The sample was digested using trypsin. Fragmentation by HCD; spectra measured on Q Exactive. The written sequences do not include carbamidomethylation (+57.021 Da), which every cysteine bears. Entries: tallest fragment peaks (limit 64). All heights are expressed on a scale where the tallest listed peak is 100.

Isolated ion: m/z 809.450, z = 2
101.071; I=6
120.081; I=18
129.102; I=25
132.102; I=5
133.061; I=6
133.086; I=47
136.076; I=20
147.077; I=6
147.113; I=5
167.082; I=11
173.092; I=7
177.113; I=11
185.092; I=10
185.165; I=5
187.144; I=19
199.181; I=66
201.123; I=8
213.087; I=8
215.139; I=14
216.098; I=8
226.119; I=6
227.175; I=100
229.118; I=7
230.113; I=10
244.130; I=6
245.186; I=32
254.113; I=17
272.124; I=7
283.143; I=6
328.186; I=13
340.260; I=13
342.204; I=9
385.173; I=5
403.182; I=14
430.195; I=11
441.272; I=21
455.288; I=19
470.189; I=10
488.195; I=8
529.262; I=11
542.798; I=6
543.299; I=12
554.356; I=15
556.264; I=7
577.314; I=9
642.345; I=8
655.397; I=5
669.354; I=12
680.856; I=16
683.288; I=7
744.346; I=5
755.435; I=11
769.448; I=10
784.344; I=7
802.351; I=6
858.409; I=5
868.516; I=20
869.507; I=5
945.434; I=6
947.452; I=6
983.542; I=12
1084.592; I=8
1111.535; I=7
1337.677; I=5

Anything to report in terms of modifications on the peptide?
No.

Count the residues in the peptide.
A total of 15 residues.

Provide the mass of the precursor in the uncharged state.
1616.885 Da, obtained as 2 × (m/z − 1.00728).

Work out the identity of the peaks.
y1 132.10
y2 245.19
b2 227.18
b3 340.26
b4 455.29
b5 554.36
b6 655.40
b7 769.45
b8 868.52
b9 983.54
b10 1084.59
a2 199.18
internal IDV 328.19
internal LID 342.20
internal VDTS 403.18
internal DVTN 430.20
internal LIDV 441.27

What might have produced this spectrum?
1. ILIDVTNVDTSTTIL (prob. 99%)

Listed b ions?
b2, b3, b4, b5, b6, b7, b8, b9 and b10.

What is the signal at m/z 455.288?
Identity of m/z 455.288: b4 - the first 4 residues (ILID), charge 1+.

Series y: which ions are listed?
y1 and y2.

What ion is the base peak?
The signal at m/z 227.175 corresponds to b2, namely the first 2 residues (IL), charge 1+.